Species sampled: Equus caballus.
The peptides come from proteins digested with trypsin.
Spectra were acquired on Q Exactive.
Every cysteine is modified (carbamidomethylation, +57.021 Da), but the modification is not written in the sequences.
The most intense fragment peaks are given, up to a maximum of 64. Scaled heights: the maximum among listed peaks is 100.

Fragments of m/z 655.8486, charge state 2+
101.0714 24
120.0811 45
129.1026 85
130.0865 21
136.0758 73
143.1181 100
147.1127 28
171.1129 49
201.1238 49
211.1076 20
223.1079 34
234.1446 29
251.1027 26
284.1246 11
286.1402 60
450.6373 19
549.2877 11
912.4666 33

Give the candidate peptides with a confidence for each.
GIDIYSLTVDSK 0.99

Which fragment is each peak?
129.1026 y1-18; 130.0865 y1-17; 136.0758 Y immonium; 143.1181 a2; 147.1127 y1; 171.1129 b2; 201.1238 int SL; 223.1079 int YS-28; 234.1446 y2; 251.1027 int YS; 286.1402 b3; 549.2877 y5; 912.4666 y8

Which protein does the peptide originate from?
Inter-alpha-trypsin inhibitor heavy chain 4 (ITIH4, A0A3Q2H3F6), residues 108 to 119.

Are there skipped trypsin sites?
Missed cleavages: none.

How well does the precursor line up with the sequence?
Compared with the calculated m/z (655.8456), the error amounts to +4.7 ppm.